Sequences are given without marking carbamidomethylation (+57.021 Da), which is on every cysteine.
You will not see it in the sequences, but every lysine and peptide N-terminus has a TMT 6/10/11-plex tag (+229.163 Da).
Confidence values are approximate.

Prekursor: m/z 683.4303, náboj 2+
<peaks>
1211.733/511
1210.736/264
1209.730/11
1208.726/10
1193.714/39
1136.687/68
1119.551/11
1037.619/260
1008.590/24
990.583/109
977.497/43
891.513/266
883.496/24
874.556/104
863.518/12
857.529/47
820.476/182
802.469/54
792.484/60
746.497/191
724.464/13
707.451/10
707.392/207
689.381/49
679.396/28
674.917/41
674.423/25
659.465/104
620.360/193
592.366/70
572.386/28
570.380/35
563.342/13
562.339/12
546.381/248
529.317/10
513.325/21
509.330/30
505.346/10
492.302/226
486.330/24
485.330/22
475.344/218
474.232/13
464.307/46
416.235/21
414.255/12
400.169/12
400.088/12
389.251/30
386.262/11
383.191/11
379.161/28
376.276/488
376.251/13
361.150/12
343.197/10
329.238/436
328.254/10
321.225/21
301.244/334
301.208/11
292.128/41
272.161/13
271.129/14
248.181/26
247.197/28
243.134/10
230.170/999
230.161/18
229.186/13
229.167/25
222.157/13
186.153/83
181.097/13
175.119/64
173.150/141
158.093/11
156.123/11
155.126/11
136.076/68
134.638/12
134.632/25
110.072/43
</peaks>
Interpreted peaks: 136.076 (immonium Y) | 230.170 (tag ion) | 272.161 (int(SLA)) | 292.128 (int(YQ)) | 301.244 (a1) | 329.238 (b1) | 361.150 (int(YQS-H2O)) | 376.276 (y1) | 379.161 (int(YQS)) | 464.307 (a2) | 475.344 (y2) | 492.302 (b2) | 546.381 (y3) | 592.366 (a3) | 620.360 (b3) | 659.465 (y4) | 674.423 (parent-H2O^2+) | 674.917 (parent-NH3^2+) | 679.396 (a4) | 689.381 (b4-H2O) | 707.392 (b4) | 746.497 (y5) | 792.484 (a5) | 802.469 (b5-H2O) | 820.476 (b5) | 857.529 (y6-NH3) | 863.518 (a6) | 874.556 (y6) | 891.513 (b6) | 990.583 (b7) | 1037.619 (y7)
Proposed peptide: VYQSLAVK (99%)
PTMs: only the fixed ones
Formula: C58[13C]8H110N12[15N]2O16
Matched intensity: 72%
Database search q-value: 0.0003
Order taken from the database: none

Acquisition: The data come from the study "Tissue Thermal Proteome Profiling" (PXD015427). Source organism: Rattus norvegicus. Cleavage enzyme: trypsin. Tandem mass spectra were obtained on Q Exactive by means of HCD fragmentation.